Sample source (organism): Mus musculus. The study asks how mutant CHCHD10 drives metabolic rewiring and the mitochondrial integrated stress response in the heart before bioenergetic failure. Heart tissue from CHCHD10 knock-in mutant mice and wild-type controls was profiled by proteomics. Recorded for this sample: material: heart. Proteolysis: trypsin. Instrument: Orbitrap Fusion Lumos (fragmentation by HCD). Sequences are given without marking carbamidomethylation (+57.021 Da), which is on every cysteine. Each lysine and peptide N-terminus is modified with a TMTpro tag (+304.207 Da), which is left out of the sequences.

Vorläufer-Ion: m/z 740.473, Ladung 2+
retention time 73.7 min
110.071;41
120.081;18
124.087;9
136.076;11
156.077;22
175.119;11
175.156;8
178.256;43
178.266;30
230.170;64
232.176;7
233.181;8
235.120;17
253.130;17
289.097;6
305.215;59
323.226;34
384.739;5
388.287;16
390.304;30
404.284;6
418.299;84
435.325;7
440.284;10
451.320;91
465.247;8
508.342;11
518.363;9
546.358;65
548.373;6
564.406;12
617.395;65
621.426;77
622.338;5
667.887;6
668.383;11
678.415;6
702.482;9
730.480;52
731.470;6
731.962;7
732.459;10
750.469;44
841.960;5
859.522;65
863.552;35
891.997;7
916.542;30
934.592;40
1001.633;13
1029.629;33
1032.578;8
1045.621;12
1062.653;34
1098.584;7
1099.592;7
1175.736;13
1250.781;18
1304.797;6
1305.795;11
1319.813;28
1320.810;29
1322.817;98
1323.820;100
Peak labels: tag ion = 305.22, a1 = 390.30, b1 = 418.30, y1 = 451.32, a2 = 518.36, b2 = 546.36, y2 = 564.41, b3 = 617.40, y3 = 621.43, a4 = 702.48, b4 = 730.48, p-H2O++ = 731.47, p-NH3++ = 731.96, y4-H2O = 732.46, y4 = 750.47, b5 = 859.52, y5 = 863.55, b6 = 916.54, y6 = 934.59, a7 = 1001.63, b7 = 1029.63, y7-NH3 = 1045.62, y7 = 1062.65
Rank 1: LQALEGLK 99%
Calculated mass: 1478.9318 Da | Matched intensity: 53% | Bond coverage: 7 of 7 | From protein: Small ribosomal subunit protein eS19 (Rps19, Q9CZX8) | Position in protein: 104-111 | Taxon: Mus musculus | Precursor neutral mass: 1478.931 Da | Residues the ladder does not order: none